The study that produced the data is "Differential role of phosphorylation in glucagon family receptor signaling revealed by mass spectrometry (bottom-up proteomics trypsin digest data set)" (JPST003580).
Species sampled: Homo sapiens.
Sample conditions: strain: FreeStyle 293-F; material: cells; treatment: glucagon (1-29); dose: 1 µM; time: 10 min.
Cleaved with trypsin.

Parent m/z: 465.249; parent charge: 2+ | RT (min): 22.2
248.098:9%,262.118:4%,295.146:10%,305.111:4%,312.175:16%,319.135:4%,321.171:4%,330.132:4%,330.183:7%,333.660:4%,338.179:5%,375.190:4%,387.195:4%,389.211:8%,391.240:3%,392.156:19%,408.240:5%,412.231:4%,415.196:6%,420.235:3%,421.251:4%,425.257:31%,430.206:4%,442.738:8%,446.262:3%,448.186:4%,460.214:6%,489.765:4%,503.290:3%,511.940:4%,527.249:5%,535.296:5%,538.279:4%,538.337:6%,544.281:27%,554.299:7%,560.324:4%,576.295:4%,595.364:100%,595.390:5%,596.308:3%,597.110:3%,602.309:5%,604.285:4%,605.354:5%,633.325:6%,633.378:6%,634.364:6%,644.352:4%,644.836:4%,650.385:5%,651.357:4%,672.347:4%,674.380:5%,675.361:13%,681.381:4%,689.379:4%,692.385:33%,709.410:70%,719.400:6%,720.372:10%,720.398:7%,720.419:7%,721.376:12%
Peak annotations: 312.18 y2+, 425.26 y3+, 538.34 y4+, 595.36 y5+, 709.41 y6+, 392.16 b3+, 295.15 y2-NH3+, 408.24 y3-NH3+, 692.39 y6-NH3+, 421.25 internal-GLIH
Candidate sequences:
1. [Carbamidomethyl]-YNGLIHR, 90%
Modifications: carbamidomethylation on the N-terminus
Molecular formula: C41H64N14O11
Calculated mass: 928.4879 Da
Bonds covered: 5 of 6
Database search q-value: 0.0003
Protein: Large ribosomal subunit protein eL28 (RPL28, P46779)
Location: 40-46
Organism: Homo sapiens
Neutral mass: 928.483 Da
Residues whose order the peaks leave open: H6-R7